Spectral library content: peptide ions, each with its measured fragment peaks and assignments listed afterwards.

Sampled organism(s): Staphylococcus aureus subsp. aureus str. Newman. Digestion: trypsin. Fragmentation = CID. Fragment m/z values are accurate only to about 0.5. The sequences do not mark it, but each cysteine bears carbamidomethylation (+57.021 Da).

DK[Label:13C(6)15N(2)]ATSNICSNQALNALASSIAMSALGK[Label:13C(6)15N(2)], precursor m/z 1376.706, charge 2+
483.27 186 y5 or a5
685.43 246 y7
798.75 157 y8
972.56 568 y10
973.52 195 y10 13C
1043.60 614 y11
1044.67 200 y11 13C
1125.72 144
1143.65 130
1156.68 462 y12
1210.63 134 b11-NH3
1227.56 351 b11 or y13
1228.76 205
1291.70 164
1298.77 391 b12
1310.82 220
1319.39 999 y26²⁺
1341.90 465 y14
1342.86 211 y14 13C
1350.63 188
1359.11 271
1359.81 153
1411.40 220
1454.97 521 y15
1455.93 150 y15 13C
1508.82 155 b14-NH3 or y16-NH3
1525.93 554 y16
1526.97 550 y16 13C
1579.96 130 b15-NH3
1596.76 162 b15
1597.92 192 b15 13C
1654.01 240 y17
1654.98 202 y17 13C
1710.00 191 b16
1768.98 192
1781.06 400 b17
1782.07 216 b17 13C
1850.94 188 b18-NH3
1855.39 195
1856.21 288
Match confidence: confident

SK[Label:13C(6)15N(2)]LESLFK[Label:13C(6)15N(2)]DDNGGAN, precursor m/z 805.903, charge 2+
455.13 124
466.39 130 b4
472.24 195
569.35 175
666.42 421 b6
667.35 138 b6 13C
668.40 122
704.34 113
731.18 198
732.05 130
739.87 431 b14²⁺
740.59 408
755.44 602
780.24 182
781.35 167
788.58 999
789.44 324
795.74 113
797.28 584 parent-H2O²⁺
798.07 245
813.41 250 b7
857.42 165
911.43 604
928.43 109 y9-NH3
945.49 226 y9
946.49 185
949.72 138 b8
1034.84 122
1035.55 215
1039.45 300
1128.66 112 y11-NH3
1139.70 109
1140.64 839
1145.62 216 y11
1179.69 168 b10
1180.81 118 b10 13C
1239.73 110
1271.75 155
1293.83 141 b11
1387.87 140
Match confidence: confident

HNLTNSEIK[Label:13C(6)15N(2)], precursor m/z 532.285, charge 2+
235.16 51 b2-NH3
252.09 252 b2
268.19 251 y2
347.19 148 b3-H2O
365.34 62 b3
396.27 161
454.45 284
467.53 102
510.42 61
514.39 415
515.35 126
520.15 64
523.13 999 parent-H2O²⁺
523.87 626
564.38 63
598.41 46 y5
652.58 81
667.48 45 b6
693.47 128
694.48 73
699.48 232 y6
778.45 142 b7-H2O
779.49 71
796.46 546 b7
797.49 46 b7 13C
811.66 72
812.56 650 y7
813.63 59 y7 13C
821.47 125
822.50 51
825.58 48
891.61 47 b8-H2O
892.51 74 b8-NH3
908.48 100
909.56 394 b8
910.66 69 b8 13C
925.64 90
926.58 770 y8
927.53 85 y8 13C
937.61 136
Match confidence: confident

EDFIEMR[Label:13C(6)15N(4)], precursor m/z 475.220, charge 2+
185.16 41 y1
227.17 31 b2-H2O
245.18 29 b2
260.12 120
261.13 96
315.30 34
316.16 284 y2
318.23 34
353.12 82 y5²⁺
368.67 35
373.19 36
374.16 115 b3-H2O
388.71 104
392.29 47 b3
401.05 64
417.21 42
419.20 35
441.26 80
444.17 110
445.23 999 y3
447.24 36
451.64 28
453.02 30
457.05 84
458.15 49
459.24 411
466.00 279 parent-H2O²⁺
487.24 279 b4-H2O
505.09 35 b4
530.35 165
531.57 61
532.42 32
558.23 226 y4
604.80 67
605.52 38
616.30 207 b5-H2O
629.46 93
705.44 93 y5
747.42 49 b6-H2O
776.45 104
Match confidence: confident